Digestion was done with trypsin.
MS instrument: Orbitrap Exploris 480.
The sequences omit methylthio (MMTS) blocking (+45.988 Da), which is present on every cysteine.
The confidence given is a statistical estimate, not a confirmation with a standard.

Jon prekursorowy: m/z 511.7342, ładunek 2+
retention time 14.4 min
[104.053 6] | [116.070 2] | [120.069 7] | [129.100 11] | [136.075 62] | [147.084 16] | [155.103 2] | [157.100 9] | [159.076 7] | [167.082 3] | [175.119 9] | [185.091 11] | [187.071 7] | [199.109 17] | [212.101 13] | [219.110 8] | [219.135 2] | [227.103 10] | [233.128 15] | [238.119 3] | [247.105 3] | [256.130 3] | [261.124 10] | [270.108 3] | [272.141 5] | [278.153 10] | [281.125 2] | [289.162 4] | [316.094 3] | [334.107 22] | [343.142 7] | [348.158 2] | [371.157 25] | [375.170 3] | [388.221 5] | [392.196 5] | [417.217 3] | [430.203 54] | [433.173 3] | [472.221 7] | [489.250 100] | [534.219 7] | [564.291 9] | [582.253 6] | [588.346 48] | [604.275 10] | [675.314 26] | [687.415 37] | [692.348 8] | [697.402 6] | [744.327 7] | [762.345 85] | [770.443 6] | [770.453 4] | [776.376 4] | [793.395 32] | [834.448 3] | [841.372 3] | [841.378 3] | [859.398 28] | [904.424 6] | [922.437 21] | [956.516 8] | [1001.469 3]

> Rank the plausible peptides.
YPSADPNMK
Chance of being right: 0.99

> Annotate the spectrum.
  104.05 immonium M
  136.08 immonium Y
  159.08 internal SA
  167.08 internal PS-H2O
  185.09 internal PS
  187.07 internal AD
  233.13 a2
  238.12 internal PSA-H2O
  256.13 internal PSA
  261.12 b2
  278.15 y2
  343.14 internal PNM
  348.16 b3
  371.16 internal PSAD
  375.17 y3-NH3
  392.20 y3
  430.20 y8²⁺
  472.22 y4-NH3
  489.25 y4
  534.22 b5
  582.25 internal PSADPN
  604.28 y5
  675.31 y6
  762.35 y7
  859.40 y8

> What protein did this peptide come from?
Riboflavin-binding protein (EOD39_6536, A0A444U9V3, Acipenser ruthenus), residues 31 to 39; the same sequence is also encoded elsewhere (other genes: 3).

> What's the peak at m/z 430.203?
That's y8²⁺ at m/z 430.203, in other words the last 8 residues (PSADPNMK), charge 2+.

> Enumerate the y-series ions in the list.
y2, y3, y4, y5, y6, y7 and y8.

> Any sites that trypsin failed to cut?
The peptide contains none.